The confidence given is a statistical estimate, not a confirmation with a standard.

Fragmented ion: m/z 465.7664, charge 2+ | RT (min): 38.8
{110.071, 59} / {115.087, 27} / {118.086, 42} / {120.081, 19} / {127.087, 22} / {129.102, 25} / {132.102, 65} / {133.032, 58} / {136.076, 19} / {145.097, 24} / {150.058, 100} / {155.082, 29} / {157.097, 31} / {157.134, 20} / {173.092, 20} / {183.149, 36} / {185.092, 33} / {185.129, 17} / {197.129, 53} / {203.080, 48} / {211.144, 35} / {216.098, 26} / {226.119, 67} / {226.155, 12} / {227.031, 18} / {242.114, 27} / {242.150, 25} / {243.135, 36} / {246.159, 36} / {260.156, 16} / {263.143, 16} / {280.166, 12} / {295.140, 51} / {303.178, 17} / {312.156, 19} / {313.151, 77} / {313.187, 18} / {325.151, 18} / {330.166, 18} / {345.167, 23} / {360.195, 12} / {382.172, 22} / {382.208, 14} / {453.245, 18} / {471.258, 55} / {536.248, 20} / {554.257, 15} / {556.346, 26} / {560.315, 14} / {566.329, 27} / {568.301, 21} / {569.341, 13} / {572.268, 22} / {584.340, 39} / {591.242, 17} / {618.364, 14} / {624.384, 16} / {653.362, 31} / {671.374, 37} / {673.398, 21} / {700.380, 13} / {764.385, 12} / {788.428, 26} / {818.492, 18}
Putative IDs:
1) KPSASLSQL 0.99
Theoretical neutral mass: 929.5182 Da; Error: +0.1 ppm; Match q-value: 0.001; From protein: Cingulin (CGN, Q9P2M7); Species: Homo sapiens; Observed mass: 929.518 Da
Ions assigned: 132.10 (y1) | 226.16 (b2) | 313.19 (b3) | 471.26 (b5) | 584.34 (b6) | 671.37 (b7) | 242.15 (y2-H2O) | 243.14 (y2-NH3) | 330.17 (y3-NH3) | 453.25 (b5-H2O) | 566.33 (b6-H2O) | 653.36 (b7-H2O) | 556.35 (a6)

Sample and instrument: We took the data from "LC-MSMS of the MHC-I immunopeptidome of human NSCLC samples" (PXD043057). Sample species: Homo sapiens. Recorded for this sample: material: lung tumor tissue; clinical group: non-small cell lung carcinoma; extract: MHC class I immunoprecipitation (W6/32), eluted peptides. There was no protease digestion in this experiment. Mass spectrometer used: orbitrap.